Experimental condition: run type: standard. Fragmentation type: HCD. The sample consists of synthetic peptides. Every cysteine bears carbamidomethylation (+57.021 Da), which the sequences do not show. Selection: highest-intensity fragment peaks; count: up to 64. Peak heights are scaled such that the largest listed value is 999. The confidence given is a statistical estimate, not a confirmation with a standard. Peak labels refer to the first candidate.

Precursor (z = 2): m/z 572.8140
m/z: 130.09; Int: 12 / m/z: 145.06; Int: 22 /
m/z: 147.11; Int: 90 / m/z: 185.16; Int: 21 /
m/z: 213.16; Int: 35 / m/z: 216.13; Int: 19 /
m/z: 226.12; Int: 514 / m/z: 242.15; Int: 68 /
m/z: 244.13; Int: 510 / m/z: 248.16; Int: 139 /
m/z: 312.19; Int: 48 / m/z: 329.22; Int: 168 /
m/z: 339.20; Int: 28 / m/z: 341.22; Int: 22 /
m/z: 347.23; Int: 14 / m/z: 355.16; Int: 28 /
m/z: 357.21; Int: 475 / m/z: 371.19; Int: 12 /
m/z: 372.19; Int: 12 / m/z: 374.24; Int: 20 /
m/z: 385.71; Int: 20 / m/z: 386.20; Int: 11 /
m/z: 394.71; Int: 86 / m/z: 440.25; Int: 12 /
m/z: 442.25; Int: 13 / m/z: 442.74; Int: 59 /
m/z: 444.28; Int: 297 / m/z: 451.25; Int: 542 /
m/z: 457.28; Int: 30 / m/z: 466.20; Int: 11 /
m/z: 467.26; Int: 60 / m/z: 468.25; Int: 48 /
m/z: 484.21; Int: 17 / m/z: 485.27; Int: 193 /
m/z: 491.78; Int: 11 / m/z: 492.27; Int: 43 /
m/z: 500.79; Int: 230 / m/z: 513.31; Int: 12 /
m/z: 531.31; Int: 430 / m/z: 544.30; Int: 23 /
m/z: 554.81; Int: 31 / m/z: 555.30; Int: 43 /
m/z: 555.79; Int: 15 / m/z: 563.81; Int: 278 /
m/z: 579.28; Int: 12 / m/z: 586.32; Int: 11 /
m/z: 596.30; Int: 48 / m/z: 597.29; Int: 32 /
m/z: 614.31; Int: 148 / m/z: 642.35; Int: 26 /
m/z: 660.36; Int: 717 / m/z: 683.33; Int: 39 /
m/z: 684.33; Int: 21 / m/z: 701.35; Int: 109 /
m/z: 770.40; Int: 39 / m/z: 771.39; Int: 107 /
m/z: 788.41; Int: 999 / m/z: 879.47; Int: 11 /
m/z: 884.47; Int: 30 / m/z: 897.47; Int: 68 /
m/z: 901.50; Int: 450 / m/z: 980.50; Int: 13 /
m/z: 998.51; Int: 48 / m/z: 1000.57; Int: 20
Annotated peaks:
- 147.11: y1 +K
- 248.16: y2 +T
- 347.23: y3 +V
- 444.28: y4 +P
- 531.31: y5 +S
- 660.36: y6 +E
- 788.41: y7 +Q
- 394.71: y7²⁺
- 901.50: y8 +L
- 451.25: y8²⁺
- 1000.57: y9 +V
- 500.79: y9²⁺
- 544.30: y10²⁺ +S
- 145.06: b2 +GS
- 244.13: b3 +V
- 357.21: b4 +L
- 485.27: b5 +Q
- 614.31: b6 +E
- 701.35: b7 +S
- 897.47: b9 +PV
- 998.51: b10 +T
- 130.09: y1-NH3
- 329.22: y3-H2O
- 513.31: y5-H2O
- 642.35: y6-H2O
- 770.40: y7-H2O
- 771.39: y7-NH3
- 385.71: y7-H2O²⁺
- 386.20: y7-NH3²⁺
- 884.47: y8-NH3
- 442.25: y8-H2O²⁺
- 442.74: y8-NH3²⁺
- 491.78: y9-H2O²⁺
- 492.27: y9-NH3²⁺
- 226.12: b3-H2O
- 339.20: b4-H2O
- 467.26: b5-H2O
- 468.25: b5-NH3
- 596.30: b6-H2O
- 597.29: b6-NH3
- 683.33: b7-H2O
- 684.33: b7-NH3
- 980.50: b10-H2O
- 216.13: a3
- 457.28: a5
- 586.32: a6
- 563.81: precursor-H2O²⁺
- 185.16: int(VL-CO)
- 213.16: int(VL)
- 242.15: int(LQ)
- 341.22: int(VLQ)
- 371.19: int(LQE)
Peptide call: GSVLQESPVTK
Reliability: 99%
Modifications: none
Formula: C49H85N13O18
Calculated mass: 1143.6136 Da
Share of listed intensity explained: 97%
Bond coverage: 10 of 10
Observed mass: 1143.613 Da
Order not fixed by the main ion series: none